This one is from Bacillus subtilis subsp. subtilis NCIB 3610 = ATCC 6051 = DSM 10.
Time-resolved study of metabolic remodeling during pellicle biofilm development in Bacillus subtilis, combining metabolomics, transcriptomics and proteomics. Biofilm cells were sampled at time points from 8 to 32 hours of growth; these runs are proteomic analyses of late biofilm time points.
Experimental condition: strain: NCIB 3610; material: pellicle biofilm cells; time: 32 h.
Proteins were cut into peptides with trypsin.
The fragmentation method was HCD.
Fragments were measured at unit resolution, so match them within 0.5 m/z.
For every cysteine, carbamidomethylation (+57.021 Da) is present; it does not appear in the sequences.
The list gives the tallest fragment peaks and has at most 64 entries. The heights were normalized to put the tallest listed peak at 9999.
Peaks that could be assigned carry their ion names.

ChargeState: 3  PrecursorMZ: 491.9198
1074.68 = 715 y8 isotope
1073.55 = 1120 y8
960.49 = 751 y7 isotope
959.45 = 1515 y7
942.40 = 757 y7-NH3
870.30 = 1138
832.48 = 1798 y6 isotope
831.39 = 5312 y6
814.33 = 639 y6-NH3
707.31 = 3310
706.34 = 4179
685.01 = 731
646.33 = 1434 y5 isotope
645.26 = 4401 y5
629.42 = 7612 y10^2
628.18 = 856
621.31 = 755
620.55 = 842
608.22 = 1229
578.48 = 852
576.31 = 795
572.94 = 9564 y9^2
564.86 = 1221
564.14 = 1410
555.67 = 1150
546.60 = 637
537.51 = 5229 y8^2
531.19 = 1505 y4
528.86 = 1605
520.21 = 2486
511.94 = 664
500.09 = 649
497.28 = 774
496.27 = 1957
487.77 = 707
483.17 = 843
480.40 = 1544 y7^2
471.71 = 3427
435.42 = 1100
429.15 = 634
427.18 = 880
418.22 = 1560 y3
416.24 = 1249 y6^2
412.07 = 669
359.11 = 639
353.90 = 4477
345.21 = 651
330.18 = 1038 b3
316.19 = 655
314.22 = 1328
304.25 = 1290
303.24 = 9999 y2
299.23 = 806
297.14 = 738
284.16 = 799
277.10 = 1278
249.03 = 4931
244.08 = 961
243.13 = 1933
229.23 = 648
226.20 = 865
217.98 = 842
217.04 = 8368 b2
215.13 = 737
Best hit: SEIANQWNLDKR, probability 99%
Modifications: none
Chemical formula: C63H100N20O21
Error: +0.3 ppm
Explained intensity: 53%
Protein match: Glycerol kinase (glpK, P18157)
Taxon: Bacillus subtilis
Observed mass: 1472.738 Da